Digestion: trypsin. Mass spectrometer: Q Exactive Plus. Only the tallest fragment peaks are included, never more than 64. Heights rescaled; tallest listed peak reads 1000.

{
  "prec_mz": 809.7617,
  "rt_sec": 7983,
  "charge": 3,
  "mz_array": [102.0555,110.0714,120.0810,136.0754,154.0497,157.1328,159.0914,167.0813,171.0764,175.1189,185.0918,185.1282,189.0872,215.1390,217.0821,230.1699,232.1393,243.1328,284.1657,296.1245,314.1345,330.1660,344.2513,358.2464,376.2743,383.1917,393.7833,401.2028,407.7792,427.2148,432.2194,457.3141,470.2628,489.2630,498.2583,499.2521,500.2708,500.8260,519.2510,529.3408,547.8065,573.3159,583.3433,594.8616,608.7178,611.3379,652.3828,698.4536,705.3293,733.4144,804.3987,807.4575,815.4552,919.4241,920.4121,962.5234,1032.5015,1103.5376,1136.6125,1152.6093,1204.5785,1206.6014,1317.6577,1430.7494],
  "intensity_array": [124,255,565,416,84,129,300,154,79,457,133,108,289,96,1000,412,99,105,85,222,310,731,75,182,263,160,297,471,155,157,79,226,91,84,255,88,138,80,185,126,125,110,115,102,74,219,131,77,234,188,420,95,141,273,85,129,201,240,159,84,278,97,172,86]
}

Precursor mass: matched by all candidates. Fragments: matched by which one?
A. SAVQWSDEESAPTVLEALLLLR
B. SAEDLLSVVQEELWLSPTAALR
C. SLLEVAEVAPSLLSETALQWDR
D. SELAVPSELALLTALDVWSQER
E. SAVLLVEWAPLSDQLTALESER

D
Count the b and y ions that match: 1 for A, 1 for B, 1 for C, 14 for D and 1 for E.

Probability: 0.99
Identified fragments:
102.0555,immonium E
157.1328,internal-LA-CO
159.0914,immonium W
167.0813,internal-PS-H2O
175.1189,y1
185.0918,internal-PS
185.1282,internal-LA
189.0872,a2
215.1390,internal-LT
217.0821,b2
243.1328,internal-EL
296.1245,internal-PSE-H2O
314.1345,internal-PSE
330.1660,b3
383.1917,b4-H2O
401.2028,b4
427.2148,internal-PSEL
432.2194,y3
498.2583,internal-PSELA
500.2708,b5
519.2510,y4
611.3379,internal-PSELAL
705.3293,y5
804.3987,y6
919.4241,y7
1032.5015,y8
1103.5376,y9
1204.5785,y10
1430.7494,y12